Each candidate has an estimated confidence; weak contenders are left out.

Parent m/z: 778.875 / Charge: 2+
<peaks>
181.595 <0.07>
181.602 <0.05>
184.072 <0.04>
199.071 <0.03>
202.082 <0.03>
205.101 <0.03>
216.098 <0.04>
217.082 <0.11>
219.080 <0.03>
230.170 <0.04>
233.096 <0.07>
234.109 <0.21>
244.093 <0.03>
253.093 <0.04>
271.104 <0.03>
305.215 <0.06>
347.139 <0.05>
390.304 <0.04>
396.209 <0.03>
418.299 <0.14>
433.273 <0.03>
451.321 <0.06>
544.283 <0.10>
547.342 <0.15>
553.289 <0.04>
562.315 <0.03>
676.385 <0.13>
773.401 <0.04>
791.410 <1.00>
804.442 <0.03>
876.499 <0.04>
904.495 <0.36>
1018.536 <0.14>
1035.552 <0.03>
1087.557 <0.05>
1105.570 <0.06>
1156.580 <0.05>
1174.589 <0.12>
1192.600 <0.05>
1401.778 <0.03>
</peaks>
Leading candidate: (tmtpro)-LEEDINSSMTN
Estimated confidence: 99%
Other candidates: none found
Theoretical neutral mass: 1555.7360 Da; Backbone bonds with an ion: 9 of 10; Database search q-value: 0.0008; Protein match: Poly(rC)-binding protein 1 (Pcbp1, P60335); Protein's organism: Mus musculus; Specificity: one end was not made by the enzyme; Order not shown by the fragments: T10-N11
Interpreted peaks:
234.109  y2
418.299  b1
547.342  b2
676.385  b3
791.410  b4
904.495  b5
1018.536  b6
1105.570  b7
1192.600  b8
216.098  y2-H2O
217.082  y2-NH3
347.139  y3-H2O
773.401  b4-H2O
1087.557  b7-H2O
1174.589  b8-H2O
390.304  a1
876.499  a5
184.072  internal NS-H2O
202.082  internal NS
205.101  internal MT-CO
219.080  internal SM
233.096  internal MT
305.215  whole tag

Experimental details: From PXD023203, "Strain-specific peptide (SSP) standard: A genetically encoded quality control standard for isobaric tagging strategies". The biological source of the sample is Mus musculus. Experimental condition: material: liver; mixed channels: liver from 8 mouse strains (129S1/SvImJ, A/J, C57BL/6J, CAST/EiJ, NOD/ShiLtJ, NZO/HlLtJ, PWK/PhJ, WSB/EiJ). Digested with trypsin. Fragment spectra were generated by HCD and measured on Orbitrap Eclipse.